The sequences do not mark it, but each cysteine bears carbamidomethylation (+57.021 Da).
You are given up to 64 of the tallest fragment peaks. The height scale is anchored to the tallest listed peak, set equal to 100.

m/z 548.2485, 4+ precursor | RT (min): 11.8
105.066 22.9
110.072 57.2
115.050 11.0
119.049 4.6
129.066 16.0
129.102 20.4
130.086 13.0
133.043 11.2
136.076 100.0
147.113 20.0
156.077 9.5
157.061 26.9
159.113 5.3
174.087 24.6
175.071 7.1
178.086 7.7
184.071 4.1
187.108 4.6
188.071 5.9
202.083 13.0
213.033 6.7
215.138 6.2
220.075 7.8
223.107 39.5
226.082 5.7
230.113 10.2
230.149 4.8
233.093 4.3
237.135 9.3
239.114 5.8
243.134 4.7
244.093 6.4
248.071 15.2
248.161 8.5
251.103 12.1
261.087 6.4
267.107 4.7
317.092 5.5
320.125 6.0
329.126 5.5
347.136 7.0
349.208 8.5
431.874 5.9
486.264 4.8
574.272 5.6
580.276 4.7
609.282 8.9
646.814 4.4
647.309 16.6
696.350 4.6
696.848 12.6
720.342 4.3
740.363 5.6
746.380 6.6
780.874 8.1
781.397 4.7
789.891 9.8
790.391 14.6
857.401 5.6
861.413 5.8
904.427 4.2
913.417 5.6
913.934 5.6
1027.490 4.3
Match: NSYSCSVVHEGLHN[-17.0265]HHTTK, probability 70%
Precursor neutral mass: 2188.965 Da
Interpreted peaks: Y immonium = 136.08, H immonium = 110.07, internal SY-CO = 223.11, a2 = 174.09, y1-H2O = 129.10, y1 = 147.11, y11 2+ = 647.31, internal SC = 248.07, y14 2+ M+1 = 790.39, y1-NH3 = 130.09, b2 = 202.08, y12 2+ = 696.85, internal SY = 251.10, C(cam) immonium = 133.04, y14 2+ = 789.89, internal VH = 237.14, y16 3+ = 609.28, y2 = 248.16, y3 = 349.21, y14-H2O 2+ = 780.87, internal SC-CO = 220.08, b3-H2O = 347.14, y13 2+ = 746.38, y11 3+ = 431.87, internal HT = 239.11, y7 = 857.40, y16 2+ = 913.42, internal SV-CO = 159.11, y2-H2O = 230.15, y4 = 486.26, y15 3+ = 580.28, internal HE = 267.11, internal SV = 187.11, y6 = 720.34, internal SY-H2O = 233.09, y9 = 1027.49, y16-H2O 2+ = 904.43, b2-H2O = 184.07

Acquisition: Enzyme used for proteolysis: trypsin. Spectra from Q Exactive HF, fragmentation method HCD.